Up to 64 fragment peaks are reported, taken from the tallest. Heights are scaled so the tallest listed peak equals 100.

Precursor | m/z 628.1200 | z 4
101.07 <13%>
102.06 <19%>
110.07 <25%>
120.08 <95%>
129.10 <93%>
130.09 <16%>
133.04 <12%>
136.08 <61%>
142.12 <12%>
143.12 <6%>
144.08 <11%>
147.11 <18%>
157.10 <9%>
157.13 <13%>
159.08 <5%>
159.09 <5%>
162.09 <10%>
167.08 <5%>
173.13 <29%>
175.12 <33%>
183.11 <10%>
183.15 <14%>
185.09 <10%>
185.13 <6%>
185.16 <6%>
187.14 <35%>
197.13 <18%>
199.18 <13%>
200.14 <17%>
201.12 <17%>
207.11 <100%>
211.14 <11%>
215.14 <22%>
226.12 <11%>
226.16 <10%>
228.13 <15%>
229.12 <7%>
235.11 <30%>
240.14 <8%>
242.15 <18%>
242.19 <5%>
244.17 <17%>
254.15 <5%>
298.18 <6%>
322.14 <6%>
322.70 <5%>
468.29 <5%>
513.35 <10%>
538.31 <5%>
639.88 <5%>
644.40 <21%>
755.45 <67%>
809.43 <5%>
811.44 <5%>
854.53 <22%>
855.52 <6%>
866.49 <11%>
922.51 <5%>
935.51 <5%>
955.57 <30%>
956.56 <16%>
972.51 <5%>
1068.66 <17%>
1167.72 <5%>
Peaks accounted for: 147.11 y1+, 244.17 y2+, 513.35 y4+, 755.45 y7+, 854.53 y8+, 955.57 y9+, 1068.66 y10+, 1167.72 y11+, 235.11 b2+, 322.14 b3+, 129.10 y1-H2O+, 130.09 y1-NH3+, 226.16 y2-H2O+, 639.88 y12-NH3++, 207.11 a2+, 298.18 int. SPL, 101.07 imm. Q, 102.06 imm. E, 120.08 imm. F
Best candidate: SFSPLKEPLTIQVLTVGNALRPK as its M+1 isotope
Confidence: 90%
Molecular formula: C115H194N30O32
Calculated monoisotopic mass: 2507.4475 Da
Cleavages seen: 10 of 22
Taxon: Homo sapiens

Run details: The sample was taken from Homo sapiens. Recorded for this sample: material: fibroblast cells; treatment: interleukin 1-beta; extract: nuclear protein fraction; method: data-dependent LC-MS/MS, Q Exactive, label-free. The sample was digested using trypsin. Fragment ions were generated by HCD.